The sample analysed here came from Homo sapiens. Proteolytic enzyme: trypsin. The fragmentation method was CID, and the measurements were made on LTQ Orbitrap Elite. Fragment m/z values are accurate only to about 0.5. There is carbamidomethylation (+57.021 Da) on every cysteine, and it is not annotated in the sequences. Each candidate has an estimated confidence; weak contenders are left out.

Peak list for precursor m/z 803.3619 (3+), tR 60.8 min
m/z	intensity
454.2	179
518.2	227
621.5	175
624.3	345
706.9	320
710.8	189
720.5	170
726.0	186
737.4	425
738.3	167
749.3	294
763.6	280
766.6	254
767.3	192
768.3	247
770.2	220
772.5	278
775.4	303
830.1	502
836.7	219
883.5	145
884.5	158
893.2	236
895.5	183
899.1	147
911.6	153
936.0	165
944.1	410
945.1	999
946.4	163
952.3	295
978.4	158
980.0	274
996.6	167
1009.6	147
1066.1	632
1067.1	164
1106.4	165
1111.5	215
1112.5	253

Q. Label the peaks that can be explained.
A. {"621.5": "y5", "720.5": "y6 +V", "883.5": "y7 +Y", "996.6": "y8 +I", "1111.5": "y9 +D", "836.7": "y14++", "893.2": "y15++ +I", "766.6": "y19+++", "624.3": "b5", "737.4": "b6 +I", "895.5": "b8 +SA", "706.9": "b12++", "763.6": "b13++ +I", "952.3": "b16++ +YVD", "1066.1": "b18++ +LD", "738.3": "b6 13C"}

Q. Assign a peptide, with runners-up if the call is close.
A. (pyro)-QCSHQISACNKDIYVDLDMK - 0.99

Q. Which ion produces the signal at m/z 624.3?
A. m/z 624.3, ion b5, the first 5 residues (QCSHQ), charge 1+.

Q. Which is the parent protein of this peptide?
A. Coagulation factor XI (F11, P03951), residues 102 to 121.

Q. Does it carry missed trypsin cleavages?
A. The sequence shows 1: after K11.

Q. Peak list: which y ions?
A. y5, y6, y7, y8, y9, y14, y15 and y19.